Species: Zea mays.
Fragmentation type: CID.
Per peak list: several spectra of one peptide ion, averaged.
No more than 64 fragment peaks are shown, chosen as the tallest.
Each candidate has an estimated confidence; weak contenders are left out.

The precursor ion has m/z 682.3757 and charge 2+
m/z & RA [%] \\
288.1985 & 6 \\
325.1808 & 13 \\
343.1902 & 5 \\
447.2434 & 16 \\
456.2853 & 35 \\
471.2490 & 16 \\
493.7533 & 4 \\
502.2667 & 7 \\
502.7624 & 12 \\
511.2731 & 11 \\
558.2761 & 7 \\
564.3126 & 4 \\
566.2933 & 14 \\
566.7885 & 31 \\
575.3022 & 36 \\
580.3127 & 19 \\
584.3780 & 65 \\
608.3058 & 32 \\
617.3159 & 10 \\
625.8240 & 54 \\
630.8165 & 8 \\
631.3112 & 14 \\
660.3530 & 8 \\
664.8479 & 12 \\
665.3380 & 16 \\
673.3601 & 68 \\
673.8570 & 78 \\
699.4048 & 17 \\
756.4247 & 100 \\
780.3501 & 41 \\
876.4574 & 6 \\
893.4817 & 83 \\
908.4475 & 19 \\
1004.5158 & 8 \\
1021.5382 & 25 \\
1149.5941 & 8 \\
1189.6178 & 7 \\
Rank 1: LTQQHGDKPALR
Posterior probability: 99%
Formula: C58H98N20O18
Interpreted peaks: 288.20 [y2]; 456.29 [y4]; 584.38 [y5]; 699.40 [y6]; 756.42 [y7]; 893.48 [y8]; 447.24 [y8²⁺]; 1021.54 [y9]; 511.27 [y9²⁺]; 1149.59 [y10]; 575.30 [y10²⁺]; 625.82 [y11²⁺]; 343.19 [b3]; 471.25 [b4]; 608.31 [b5]; 780.35 [b7]; 908.45 [b8]; 1189.62 [b11]; 876.46 [y8-NH3]; 1004.52 [y9-NH3]; 502.27 [y9-H2O²⁺]; 502.76 [y9-NH3²⁺]; 566.29 [y10-H2O²⁺]; 566.79 [y10-NH3²⁺]; 617.32 [y11-NH3²⁺]; 325.18 [b3-H2O]; 580.31 [a5]; 673.36 [parent-H2O²⁺]; 673.86 [parent-NH3²⁺]